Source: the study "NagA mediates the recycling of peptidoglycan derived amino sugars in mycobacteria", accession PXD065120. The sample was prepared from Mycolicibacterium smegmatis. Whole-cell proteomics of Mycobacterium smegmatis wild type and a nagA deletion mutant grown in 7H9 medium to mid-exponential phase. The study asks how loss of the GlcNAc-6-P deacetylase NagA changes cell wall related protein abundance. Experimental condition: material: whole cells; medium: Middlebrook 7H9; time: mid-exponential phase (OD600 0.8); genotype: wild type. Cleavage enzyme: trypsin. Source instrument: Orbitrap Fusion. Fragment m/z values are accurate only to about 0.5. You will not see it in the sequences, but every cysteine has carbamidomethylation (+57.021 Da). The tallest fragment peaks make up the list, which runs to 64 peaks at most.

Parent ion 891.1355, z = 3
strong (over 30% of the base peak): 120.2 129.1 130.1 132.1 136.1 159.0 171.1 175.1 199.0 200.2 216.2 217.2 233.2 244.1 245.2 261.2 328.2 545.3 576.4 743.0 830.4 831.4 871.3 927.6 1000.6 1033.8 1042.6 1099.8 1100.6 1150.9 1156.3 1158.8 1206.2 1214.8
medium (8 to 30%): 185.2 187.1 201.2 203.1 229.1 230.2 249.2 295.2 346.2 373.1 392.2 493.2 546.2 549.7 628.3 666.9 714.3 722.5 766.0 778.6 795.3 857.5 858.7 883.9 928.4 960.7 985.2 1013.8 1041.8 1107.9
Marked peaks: 175.1 = y1 | 545.3 = y4 | 830.4 = y7 | 1000.6 = y9 | 1158.8 = y11 | 795.3 = y15++ | 1033.8 = y19++ | 1206.2 = y22++ | 261.2 = b2 | 230.2 = b4++ | 1156.3 = b22++ | 233.2 = a2 | 120.2 = Imm-F | 159.0 = Imm-W | 546.2 = y4 13C | 831.4 = y7 13C
Likeliest peptide: IFTPFFTTKPFGEGTGLGLDLAWR
Assignment confidence: fairly confident
Competing matches: n/a
Modifications: none
Precursor error: +0.0 ppm
Cleavages seen: 10 of 23
Protein: histidine kinase (MSMEG_1515, A0QSK9)
Measured neutral mass: 2670.385 Da
Order taken from the database: I1-F2, T3-P4, F6-K9, P10-E13, G14-T15, G16-L17, G18-D20, L21-A22